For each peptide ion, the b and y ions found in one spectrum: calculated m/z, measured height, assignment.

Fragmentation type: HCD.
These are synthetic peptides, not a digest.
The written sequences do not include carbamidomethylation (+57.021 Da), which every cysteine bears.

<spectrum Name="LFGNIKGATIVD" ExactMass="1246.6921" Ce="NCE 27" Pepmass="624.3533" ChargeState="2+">
<ions>
  <pt m_z="134.045" abundance="70" assignment="y1"/>
  <pt m_z="233.113" abundance="760" assignment="y2"/>
  <pt m_z="261.160" abundance="210" assignment="b2"/>
  <pt m_z="318.181" abundance="30" assignment="b3"/>
  <pt m_z="346.197" abundance="20" assignment="y3"/>
  <pt m_z="432.224" abundance="80" assignment="b4"/>
  <pt m_z="447.245" abundance="10" assignment="y4"/>
  <pt m_z="451.758" abundance="100" assignment="b9^2+"/>
  <pt m_z="508.300" abundance="140" assignment="b10^2+"/>
  <pt m_z="545.308" abundance="120" assignment="b5"/>
  <pt m_z="557.835" abundance="40" assignment="b11^2+"/>
  <pt m_z="673.403" abundance="40" assignment="b6"/>
  <pt m_z="703.398" abundance="80" assignment="y7"/>
  <pt m_z="801.462" abundance="60" assignment="b8"/>
  <pt m_z="816.483" abundance="30" assignment="y8"/>
  <pt m_z="902.509" abundance="510" assignment="b9"/>
  <pt m_z="930.525" abundance="30" assignment="y9"/>
  <pt m_z="987.547" abundance="320" assignment="y10"/>
  <pt m_z="1015.594" abundance="1000" assignment="b10"/>
  <pt m_z="1114.662" abundance="30" assignment="b11"/>
  <pt m_z="1134.615" abundance="50" assignment="y11"/>
</ions>
</spectrum>

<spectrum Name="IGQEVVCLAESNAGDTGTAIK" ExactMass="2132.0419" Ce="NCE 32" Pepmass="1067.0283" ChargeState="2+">
<ions>
  <pt m_z="147.113" abundance="110" assignment="y1"/>
  <pt m_z="171.113" abundance="90" assignment="b2"/>
  <pt m_z="260.197" abundance="150" assignment="y2"/>
  <pt m_z="299.171" abundance="570" assignment="b3"/>
  <pt m_z="331.234" abundance="160" assignment="y3"/>
  <pt m_z="428.214" abundance="650" assignment="b4"/>
  <pt m_z="432.282" abundance="120" assignment="y4"/>
  <pt m_z="489.303" abundance="330" assignment="y5"/>
  <pt m_z="527.282" abundance="570" assignment="b5"/>
  <pt m_z="590.351" abundance="920" assignment="y6"/>
  <pt m_z="626.351" abundance="220" assignment="b6"/>
  <pt m_z="705.378" abundance="150" assignment="y7"/>
  <pt m_z="762.399" abundance="470" assignment="y8"/>
  <pt m_z="786.381" abundance="150" assignment="b7"/>
  <pt m_z="833.436" abundance="330" assignment="y9"/>
  <pt m_z="899.466" abundance="100" assignment="b8"/>
  <pt m_z="947.479" abundance="280" assignment="y10"/>
  <pt m_z="970.503" abundance="80" assignment="b9"/>
  <pt m_z="1034.511" abundance="770" assignment="y11"/>
  <pt m_z="1099.545" abundance="40" assignment="b10"/>
  <pt m_z="1163.554" abundance="680" assignment="y12"/>
  <pt m_z="1234.591" abundance="1000" assignment="y13"/>
  <pt m_z="1347.675" abundance="450" assignment="y14"/>
  <pt m_z="1507.706" abundance="890" assignment="y15"/>
  <pt m_z="1606.774" abundance="560" assignment="y16"/>
  <pt m_z="1705.843" abundance="120" assignment="y17"/>
  <pt m_z="1834.885" abundance="30" assignment="y18"/>
</ions>
</spectrum>

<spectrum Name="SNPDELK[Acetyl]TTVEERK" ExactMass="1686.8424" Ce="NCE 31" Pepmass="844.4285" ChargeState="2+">
<ions>
  <pt m_z="147.113" abundance="20" assignment="y1"/>
  <pt m_z="202.082" abundance="150" assignment="b2"/>
  <pt m_z="303.214" abundance="60" assignment="y2"/>
  <pt m_z="414.162" abundance="10" assignment="b4"/>
  <pt m_z="432.257" abundance="120" assignment="y3"/>
  <pt m_z="543.205" abundance="50" assignment="b5"/>
  <pt m_z="561.299" abundance="120" assignment="y4"/>
  <pt m_z="573.330" abundance="40" assignment="y9^2+"/>
  <pt m_z="637.851" abundance="90" assignment="y10^2+"/>
  <pt m_z="660.367" abundance="80" assignment="y5"/>
  <pt m_z="695.365" abundance="50" assignment="y11^2+"/>
  <pt m_z="743.891" abundance="1000" assignment="y12^2+"/>
  <pt m_z="761.415" abundance="210" assignment="y6"/>
  <pt m_z="800.912" abundance="10" assignment="y13^2+"/>
  <pt m_z="862.463" abundance="520" assignment="y7"/>
  <pt m_z="1032.568" abundance="400" assignment="y8"/>
  <pt m_z="1145.652" abundance="280" assignment="y9"/>
  <pt m_z="1274.695" abundance="130" assignment="y10"/>
  <pt m_z="1389.722" abundance="80" assignment="y11"/>
  <pt m_z="1486.775" abundance="140" assignment="y12"/>
</ions>
</spectrum>

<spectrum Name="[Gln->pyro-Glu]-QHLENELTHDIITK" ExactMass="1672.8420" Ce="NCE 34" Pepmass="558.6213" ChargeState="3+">
<ions>
  <pt m_z="147.113" abundance="230" assignment="y1"/>
  <pt m_z="248.160" abundance="310" assignment="y2"/>
  <pt m_z="249.098" abundance="1000" assignment="b2"/>
  <pt m_z="361.245" abundance="60" assignment="y3"/>
  <pt m_z="362.182" abundance="280" assignment="b3"/>
  <pt m_z="363.711" abundance="160" assignment="y6^2+"/>
  <pt m_z="367.659" abundance="30" assignment="b6^2+"/>
  <pt m_z="414.235" abundance="80" assignment="y7^2+"/>
  <pt m_z="470.777" abundance="40" assignment="y8^2+"/>
  <pt m_z="474.329" abundance="80" assignment="y4"/>
  <pt m_z="474.725" abundance="20" assignment="b8^2+"/>
  <pt m_z="491.225" abundance="160" assignment="b4"/>
  <pt m_z="535.298" abundance="20" assignment="y9^2+"/>
  <pt m_z="543.254" abundance="30" assignment="b9^2+"/>
  <pt m_z="589.356" abundance="150" assignment="y5"/>
  <pt m_z="600.768" abundance="570" assignment="b10^2+"/>
  <pt m_z="605.268" abundance="150" assignment="b5"/>
  <pt m_z="656.841" abundance="100" assignment="y11^2+"/>
  <pt m_z="657.310" abundance="110" assignment="b11^2+"/>
  <pt m_z="713.383" abundance="90" assignment="y12^2+"/>
  <pt m_z="726.414" abundance="190" assignment="y6"/>
  <pt m_z="734.310" abundance="310" assignment="b6"/>
  <pt m_z="827.462" abundance="190" assignment="y7"/>
  <pt m_z="847.394" abundance="50" assignment="b7"/>
  <pt m_z="940.546" abundance="50" assignment="y8"/>
  <pt m_z="1069.589" abundance="20" assignment="y9"/>
  <pt m_z="1183.632" abundance="20" assignment="y10"/>
  <pt m_z="1200.528" abundance="40" assignment="b10"/>
  <pt m_z="1313.612" abundance="20" assignment="b11"/>
</ions>
</spectrum>

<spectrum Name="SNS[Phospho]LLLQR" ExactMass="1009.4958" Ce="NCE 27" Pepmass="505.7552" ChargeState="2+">
<ions>
  <pt m_z="175.119" abundance="200" assignment="y1"/>
  <pt m_z="202.082" abundance="420" assignment="b2"/>
  <pt m_z="265.176" abundance="30" assignment="y4^2+"/>
  <pt m_z="303.178" abundance="380" assignment="y2"/>
  <pt m_z="321.719" abundance="10" assignment="y5^2+"/>
  <pt m_z="369.081" abundance="70" assignment="b3"/>
  <pt m_z="416.262" abundance="1000" assignment="y3"/>
  <pt m_z="462.239" abundance="60" assignment="y7^2+"/>
  <pt m_z="482.165" abundance="20" assignment="b4"/>
  <pt m_z="529.346" abundance="900" assignment="y4"/>
  <pt m_z="595.249" abundance="40" assignment="b5"/>
  <pt m_z="642.430" abundance="320" assignment="y5"/>
  <pt m_z="809.428" abundance="290" assignment="y6"/>
</ions>
</spectrum>

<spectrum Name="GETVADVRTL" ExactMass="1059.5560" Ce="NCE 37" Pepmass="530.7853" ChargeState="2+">
<ions>
  <pt m_z="132.102" abundance="10" assignment="y1"/>
  <pt m_z="187.071" abundance="290" assignment="b2"/>
  <pt m_z="233.150" abundance="30" assignment="y2"/>
  <pt m_z="288.119" abundance="150" assignment="b3"/>
  <pt m_z="387.187" abundance="10" assignment="b4"/>
  <pt m_z="389.251" abundance="60" assignment="y3"/>
  <pt m_z="488.319" abundance="1000" assignment="y4"/>
  <pt m_z="603.346" abundance="230" assignment="y5"/>
  <pt m_z="674.383" abundance="590" assignment="y6"/>
  <pt m_z="773.452" abundance="180" assignment="y7"/>
  <pt m_z="874.499" abundance="130" assignment="y8"/>
</ions>
</spectrum>

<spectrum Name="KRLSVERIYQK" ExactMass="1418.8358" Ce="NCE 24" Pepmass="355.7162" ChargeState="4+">
<ions>
  <pt m_z="147.113" abundance="200" assignment="y1"/>
  <pt m_z="275.171" abundance="40" assignment="y2"/>
  <pt m_z="290.515" abundance="10" assignment="b7^3+"/>
  <pt m_z="312.515" abundance="40" assignment="y7^3+"/>
  <pt m_z="328.210" abundance="20" assignment="b8^3+"/>
  <pt m_z="341.526" abundance="20" assignment="y8^3+"/>
  <pt m_z="354.214" abundance="120" assignment="y5^2+"/>
  <pt m_z="357.219" abundance="30" assignment="b6^2+"/>
  <pt m_z="379.221" abundance="50" assignment="y9^3+"/>
  <pt m_z="382.565" abundance="140" assignment="b9^3+"/>
  <pt m_z="418.735" abundance="680" assignment="y6^2+"/>
  <pt m_z="425.251" abundance="80" assignment="b10^3+"/>
  <pt m_z="431.254" abundance="1000" assignment="y10^3+"/>
  <pt m_z="435.269" abundance="60" assignment="b7^2+"/>
  <pt m_z="438.235" abundance="50" assignment="y3"/>
  <pt m_z="468.269" abundance="650" assignment="y7^2+"/>
  <pt m_z="491.811" abundance="60" assignment="b8^2+"/>
  <pt m_z="511.785" abundance="420" assignment="y8^2+"/>
  <pt m_z="551.319" abundance="120" assignment="y4"/>
  <pt m_z="568.327" abundance="200" assignment="y9^2+"/>
  <pt m_z="573.343" abundance="530" assignment="b9^2+"/>
</ions>
</spectrum>

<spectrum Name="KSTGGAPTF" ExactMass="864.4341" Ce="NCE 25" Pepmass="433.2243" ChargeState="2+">
<ions>
  <pt m_z="166.086" abundance="930" assignment="y1"/>
  <pt m_z="216.134" abundance="20" assignment="b2"/>
  <pt m_z="267.134" abundance="130" assignment="y2"/>
  <pt m_z="300.161" abundance="100" assignment="b7^2+"/>
  <pt m_z="317.182" abundance="10" assignment="b3"/>
  <pt m_z="350.685" abundance="60" assignment="b8^2+"/>
  <pt m_z="364.187" abundance="290" assignment="y3"/>
  <pt m_z="431.225" abundance="30" assignment="b5"/>
  <pt m_z="502.262" abundance="750" assignment="b6"/>
  <pt m_z="599.315" abundance="100" assignment="b7"/>
  <pt m_z="700.362" abundance="1000" assignment="b8"/>
</ions>
</spectrum>

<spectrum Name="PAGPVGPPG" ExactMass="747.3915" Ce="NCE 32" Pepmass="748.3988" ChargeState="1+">
<ions>
  <pt m_z="169.097" abundance="30" assignment="b2"/>
  <pt m_z="173.092" abundance="150" assignment="y2"/>
  <pt m_z="226.119" abundance="200" assignment="b3"/>
  <pt m_z="270.145" abundance="1000" assignment="y3"/>
  <pt m_z="323.171" abundance="100" assignment="b4"/>
  <pt m_z="327.166" abundance="280" assignment="y4"/>
  <pt m_z="422.240" abundance="450" assignment="b5"/>
  <pt m_z="479.261" abundance="540" assignment="b6"/>
  <pt m_z="523.287" abundance="220" assignment="y6"/>
  <pt m_z="576.314" abundance="220" assignment="b7"/>
  <pt m_z="580.309" abundance="280" assignment="y7"/>
</ions>
</spectrum>

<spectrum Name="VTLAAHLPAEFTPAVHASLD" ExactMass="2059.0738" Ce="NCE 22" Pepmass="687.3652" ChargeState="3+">
<ions>
  <pt m_z="134.045" abundance="60" assignment="y1"/>
  <pt m_z="201.123" abundance="140" assignment="b2"/>
  <pt m_z="247.129" abundance="40" assignment="y2"/>
  <pt m_z="385.245" abundance="20" assignment="b4"/>
  <pt m_z="405.211" abundance="680" assignment="y8^2+"/>
  <pt m_z="437.761" abundance="20" assignment="b9^2+"/>
  <pt m_z="455.735" abundance="160" assignment="y9^2+"/>
  <pt m_z="502.282" abundance="170" assignment="b10^2+"/>
  <pt m_z="529.269" abundance="40" assignment="y10^2+"/>
  <pt m_z="542.257" abundance="50" assignment="y5"/>
  <pt m_z="575.816" abundance="270" assignment="b11^2+"/>
  <pt m_z="593.341" abundance="20" assignment="b6"/>
  <pt m_z="626.340" abundance="460" assignment="b12^2+"/>
  <pt m_z="641.325" abundance="30" assignment="y6"/>
  <pt m_z="677.836" abundance="40" assignment="y13^2+"/>
  <pt m_z="706.425" abundance="90" assignment="b7"/>
  <pt m_z="712.362" abundance="30" assignment="y7"/>
  <pt m_z="809.415" abundance="1000" assignment="y8"/>
  <pt m_z="838.426" abundance="20" assignment="y16^2+"/>
  <pt m_z="863.967" abundance="20" assignment="b17^2+"/>
  <pt m_z="873.944" abundance="40" assignment="y17^2+"/>
  <pt m_z="874.515" abundance="40" assignment="b9"/>
  <pt m_z="907.483" abundance="70" assignment="b18^2+"/>
  <pt m_z="910.463" abundance="120" assignment="y9"/>
  <pt m_z="930.486" abundance="140" assignment="y18^2+"/>
  <pt m_z="964.025" abundance="30" assignment="b19^2+"/>
  <pt m_z="981.010" abundance="30" assignment="y19^2+"/>
  <pt m_z="1003.557" abundance="230" assignment="b10"/>
  <pt m_z="1057.531" abundance="50" assignment="y10"/>
  <pt m_z="1150.625" abundance="110" assignment="b11"/>
  <pt m_z="1251.673" abundance="90" assignment="b12"/>
  <pt m_z="1354.664" abundance="10" assignment="y13"/>
</ions>
</spectrum>

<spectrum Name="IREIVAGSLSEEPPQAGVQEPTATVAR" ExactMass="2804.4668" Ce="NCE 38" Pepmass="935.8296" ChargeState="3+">
<ions>
  <pt m_z="175.119" abundance="340" assignment="y1"/>
  <pt m_z="246.156" abundance="70" assignment="y2"/>
  <pt m_z="270.192" abundance="50" assignment="b2"/>
  <pt m_z="345.224" abundance="80" assignment="y3"/>
  <pt m_z="358.208" abundance="30" assignment="y7^2+"/>
  <pt m_z="399.235" abundance="100" assignment="b3"/>
  <pt m_z="446.272" abundance="80" assignment="y4"/>
  <pt m_z="512.319" abundance="90" assignment="b4"/>
  <pt m_z="517.309" abundance="110" assignment="y5"/>
  <pt m_z="611.388" abundance="130" assignment="b5"/>
  <pt m_z="618.357" abundance="60" assignment="y6"/>
  <pt m_z="712.878" abundance="60" assignment="y14^2+"/>
  <pt m_z="715.410" abundance="1000" assignment="y7"/>
  <pt m_z="739.446" abundance="90" assignment="b7"/>
  <pt m_z="761.405" abundance="220" assignment="y15^2+"/>
  <pt m_z="826.478" abundance="240" assignment="b8"/>
  <pt m_z="844.452" abundance="320" assignment="y8"/>
  <pt m_z="939.562" abundance="140" assignment="b9"/>
  <pt m_z="972.511" abundance="430" assignment="y9"/>
  <pt m_z="1026.594" abundance="90" assignment="b10"/>
  <pt m_z="1071.579" abundance="120" assignment="y10"/>
  <pt m_z="1128.601" abundance="540" assignment="y11"/>
  <pt m_z="1155.637" abundance="420" assignment="b11"/>
  <pt m_z="1199.638" abundance="340" assignment="y12"/>
  <pt m_z="1284.679" abundance="480" assignment="b12"/>
  <pt m_z="1327.696" abundance="90" assignment="y13"/>
  <pt m_z="1424.749" abundance="230" assignment="y14"/>
  <pt m_z="1521.802" abundance="130" assignment="y15"/>
</ions>
</spectrum>

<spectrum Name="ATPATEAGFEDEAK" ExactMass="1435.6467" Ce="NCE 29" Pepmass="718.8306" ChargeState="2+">
<ions>
  <pt m_z="147.113" abundance="70" assignment="y1"/>
  <pt m_z="173.092" abundance="100" assignment="b2"/>
  <pt m_z="218.150" abundance="110" assignment="y2"/>
  <pt m_z="270.145" abundance="210" assignment="b3"/>
  <pt m_z="341.182" abundance="40" assignment="b4"/>
  <pt m_z="347.193" abundance="70" assignment="y3"/>
  <pt m_z="442.230" abundance="20" assignment="b5"/>
  <pt m_z="462.219" abundance="100" assignment="y4"/>
  <pt m_z="548.743" abundance="20" assignment="y10^2+"/>
  <pt m_z="571.272" abundance="10" assignment="b6"/>
  <pt m_z="591.262" abundance="90" assignment="y5"/>
  <pt m_z="632.788" abundance="1000" assignment="y12^2+"/>
  <pt m_z="683.312" abundance="30" assignment="y13^2+"/>
  <pt m_z="738.330" abundance="100" assignment="y6"/>
  <pt m_z="795.352" abundance="470" assignment="y7"/>
  <pt m_z="866.389" abundance="460" assignment="y8"/>
  <pt m_z="995.432" abundance="290" assignment="y9"/>
  <pt m_z="1096.479" abundance="620" assignment="y10"/>
  <pt m_z="1167.516" abundance="290" assignment="y11"/>
  <pt m_z="1264.569" abundance="240" assignment="y12"/>
</ions>
</spectrum>